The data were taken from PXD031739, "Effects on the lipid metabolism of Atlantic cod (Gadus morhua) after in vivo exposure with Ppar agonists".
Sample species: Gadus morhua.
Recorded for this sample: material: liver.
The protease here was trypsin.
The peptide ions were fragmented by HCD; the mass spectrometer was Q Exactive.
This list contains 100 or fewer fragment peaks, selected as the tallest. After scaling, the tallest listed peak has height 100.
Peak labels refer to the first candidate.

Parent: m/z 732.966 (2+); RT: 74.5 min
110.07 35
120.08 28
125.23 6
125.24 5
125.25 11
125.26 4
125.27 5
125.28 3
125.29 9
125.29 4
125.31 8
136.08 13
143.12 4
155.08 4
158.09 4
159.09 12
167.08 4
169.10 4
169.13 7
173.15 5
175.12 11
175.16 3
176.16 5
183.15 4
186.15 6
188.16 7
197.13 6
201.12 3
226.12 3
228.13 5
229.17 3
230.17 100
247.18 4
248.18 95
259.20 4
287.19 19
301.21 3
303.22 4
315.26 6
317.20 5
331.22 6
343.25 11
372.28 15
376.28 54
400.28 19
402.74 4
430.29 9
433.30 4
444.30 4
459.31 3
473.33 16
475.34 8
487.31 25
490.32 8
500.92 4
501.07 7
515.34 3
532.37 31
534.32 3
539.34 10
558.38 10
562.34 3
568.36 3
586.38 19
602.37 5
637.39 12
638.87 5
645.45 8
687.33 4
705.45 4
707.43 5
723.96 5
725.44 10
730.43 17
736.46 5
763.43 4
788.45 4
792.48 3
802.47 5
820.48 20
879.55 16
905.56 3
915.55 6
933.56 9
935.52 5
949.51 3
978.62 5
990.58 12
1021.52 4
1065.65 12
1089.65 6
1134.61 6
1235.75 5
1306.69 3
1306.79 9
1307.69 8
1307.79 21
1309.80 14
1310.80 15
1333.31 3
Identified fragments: y1 +K[TMT6plex] = 376.28; y2 +V = 475.34; y3 +G = 532.37; y4 +I = 645.45; y6 +FS = 879.55; y7 +V = 978.62; y8 +S = 1065.65; b1 +[TMT6plex]-G = 287.19; b2 +I = 400.28; b3 +S = 487.31; b4 +V = 586.38; b6 +FS = 820.48; b7 +I = 933.56; b8 +G = 990.58; b9 +V = 1089.65; y3-NH3 = 515.34; b4-H2O = 568.36; b6-H2O = 802.47; b7-H2O = 915.55; a1 = 259.20; a2 = 372.28; a3 = 459.31; a4 = 558.38; a6 = 792.48; a7 = 905.56; precursor-H2O++ = 723.96; imm. F = 120.08; intact tag = 230.17
Call: [TMT6plex]-GISVFSIGVK[TMT6plex]
Confidence in the match: near certain
Calculated mass: 1463.9117 Da | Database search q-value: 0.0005 | Observed mass: 1463.917 Da